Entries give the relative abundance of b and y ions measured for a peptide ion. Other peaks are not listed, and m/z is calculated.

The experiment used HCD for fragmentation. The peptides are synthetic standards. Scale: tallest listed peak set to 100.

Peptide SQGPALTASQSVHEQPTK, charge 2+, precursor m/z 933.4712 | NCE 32
147.113 4 y1
216.098 15 b2
248.160 4 y2
273.119 9 b3
345.213 50 y3
441.209 10 b5
473.272 9 y4
554.293 12 b6
570.786 3 y10++
602.314 21 y5
655.341 4 b7
656.828 4 y12++
713.370 12 y13++
726.378 4 b8
739.373 41 y6
797.415 40 y15++
825.926 79 y16++
838.442 10 y7
925.474 26 y8
1053.532 12 y9
1140.564 60 y10
1211.601 58 y11
1264.628 4 b13
1312.649 100 y12
1393.671 10 b14
1425.733 26 y13
1496.770 8 y14
1521.729 14 b15
1593.823 7 y15
1650.845 11 y16

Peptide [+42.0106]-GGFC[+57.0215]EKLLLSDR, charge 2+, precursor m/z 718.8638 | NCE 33
157.061 3 b2
175.119 63 y1
290.146 8 y2
304.129 60 b3
377.178 48 y3
422.766 6 y7++
464.160 21 b4
487.287 2 y8++
490.262 56 y4
567.303 37 y9++
593.202 4 b5
603.346 88 y5
640.837 15 y10++
669.348 19 y11++
716.430 100 y6
721.297 2 b6
834.381 30 b7
844.525 64 y7
947.466 13 b8
973.568 48 y8
1060.550 3 b9
1133.598 48 y9
1262.609 4 b11
1280.667 2 y10

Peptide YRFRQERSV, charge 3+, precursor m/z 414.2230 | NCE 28
312.174 40 b4++
320.172 20 b2
440.725 20 b6++
461.249 100 y7++
490.262 20 y4
618.321 40 y5